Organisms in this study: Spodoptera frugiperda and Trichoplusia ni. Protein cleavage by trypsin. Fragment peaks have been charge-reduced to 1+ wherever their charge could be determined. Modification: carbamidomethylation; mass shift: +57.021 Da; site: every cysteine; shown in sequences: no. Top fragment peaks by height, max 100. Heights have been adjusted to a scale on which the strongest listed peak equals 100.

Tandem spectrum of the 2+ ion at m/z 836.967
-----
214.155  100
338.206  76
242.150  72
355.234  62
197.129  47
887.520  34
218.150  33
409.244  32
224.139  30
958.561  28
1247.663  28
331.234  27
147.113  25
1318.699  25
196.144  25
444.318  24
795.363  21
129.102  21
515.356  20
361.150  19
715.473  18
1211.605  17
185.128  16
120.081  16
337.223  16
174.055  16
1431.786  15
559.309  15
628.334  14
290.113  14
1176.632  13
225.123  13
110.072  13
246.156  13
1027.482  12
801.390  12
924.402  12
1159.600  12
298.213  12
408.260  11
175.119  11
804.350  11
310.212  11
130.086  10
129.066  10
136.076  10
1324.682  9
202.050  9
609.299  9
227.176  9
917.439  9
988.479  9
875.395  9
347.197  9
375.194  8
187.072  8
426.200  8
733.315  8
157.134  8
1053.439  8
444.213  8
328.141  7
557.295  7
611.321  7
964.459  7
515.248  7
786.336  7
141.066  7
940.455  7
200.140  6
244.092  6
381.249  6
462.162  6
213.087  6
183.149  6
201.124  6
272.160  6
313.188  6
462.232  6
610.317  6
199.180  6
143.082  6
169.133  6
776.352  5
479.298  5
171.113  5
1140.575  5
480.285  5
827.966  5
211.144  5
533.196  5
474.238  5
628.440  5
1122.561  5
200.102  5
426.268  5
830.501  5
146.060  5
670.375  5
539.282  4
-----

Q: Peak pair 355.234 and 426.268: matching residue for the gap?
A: A difference of 71.034 is observed; it matches alanine (A), residue mass 71.037.

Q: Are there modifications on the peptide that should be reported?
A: Yes, as follows: dioxidation on W6.

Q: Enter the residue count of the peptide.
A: 16 residues.

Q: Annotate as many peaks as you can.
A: y1 +K 147.113; y2 +A 218.150; y3 +L 331.234; y4 +L 444.318; y5 +A 515.356; y6 +L 628.440; y7 +S 715.473; y8 +D 830.501; y9 +G 887.520; y10 +A 958.561; y11 +W[Dioxidation] 1176.632; y12 +A 1247.663; y13 +A 1318.699; y14 +L 1431.786; b2 +QL 242.150; b3 +L 355.234; b4 +A 426.268; y1-H2O 129.102; y1-NH3 130.086; y2-H2O 200.140; y2-NH3 201.124; y11-NH3 1159.600; b2-H2O 224.139; b2-NH3 225.123; b3-H2O 337.223; b3-NH3 338.206; b4-H2O 408.260; b4-NH3 409.244; b5-H2O 479.298; b5-NH3 480.285; b9-H2O 940.455; b10-H2O 1027.482; b11-H2O 1140.575; b12-H2O 1211.605; b13-H2O 1324.682; a2 214.155; precursor-H2O++ 827.966; AG internal 129.066; AA internal 143.082; LA-CO internal 157.134; LA internal 185.128; LL-CO internal 199.180; LL internal 227.176; AGD internal 244.092; SLA internal 272.160; AW[Dioxidation] internal 290.113; LLA internal 298.213; AAW[Dioxidation] internal 361.150; W[Dioxidation]AGD internal 462.162; LAAW[Dioxidation] internal 474.238

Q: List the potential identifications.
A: QLLAAW[Dioxidation]AGDSLALLAK 90%

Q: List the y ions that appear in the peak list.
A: y1, y2, y3, y4, y5, y6, y7, y8, y9, y10, y11, y12, y13 and y14.

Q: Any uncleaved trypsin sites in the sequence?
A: Missed cleavages: none.